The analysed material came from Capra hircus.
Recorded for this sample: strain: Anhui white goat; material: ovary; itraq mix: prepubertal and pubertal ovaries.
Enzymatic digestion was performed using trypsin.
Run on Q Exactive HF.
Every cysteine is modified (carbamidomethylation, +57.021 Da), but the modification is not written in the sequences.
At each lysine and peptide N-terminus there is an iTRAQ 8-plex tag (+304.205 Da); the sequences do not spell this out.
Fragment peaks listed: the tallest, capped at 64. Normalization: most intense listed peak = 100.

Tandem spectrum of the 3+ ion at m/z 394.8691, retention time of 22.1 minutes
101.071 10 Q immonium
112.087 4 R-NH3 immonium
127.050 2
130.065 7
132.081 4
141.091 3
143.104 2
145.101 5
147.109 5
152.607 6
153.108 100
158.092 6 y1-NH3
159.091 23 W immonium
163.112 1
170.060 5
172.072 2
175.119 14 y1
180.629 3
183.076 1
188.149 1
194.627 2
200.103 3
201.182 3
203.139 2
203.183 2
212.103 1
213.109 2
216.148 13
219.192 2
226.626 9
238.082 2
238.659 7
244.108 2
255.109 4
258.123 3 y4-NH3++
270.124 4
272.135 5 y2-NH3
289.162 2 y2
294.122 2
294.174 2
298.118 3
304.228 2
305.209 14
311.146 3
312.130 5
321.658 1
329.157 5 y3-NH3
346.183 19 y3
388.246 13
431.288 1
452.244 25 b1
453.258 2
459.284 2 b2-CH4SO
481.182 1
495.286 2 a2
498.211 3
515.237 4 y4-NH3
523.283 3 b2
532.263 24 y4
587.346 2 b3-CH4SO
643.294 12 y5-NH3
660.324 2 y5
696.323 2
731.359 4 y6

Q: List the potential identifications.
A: M(+15.99)AQWGNR, secure

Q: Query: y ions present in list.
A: y1, y2, y3, y4, y5 and y6.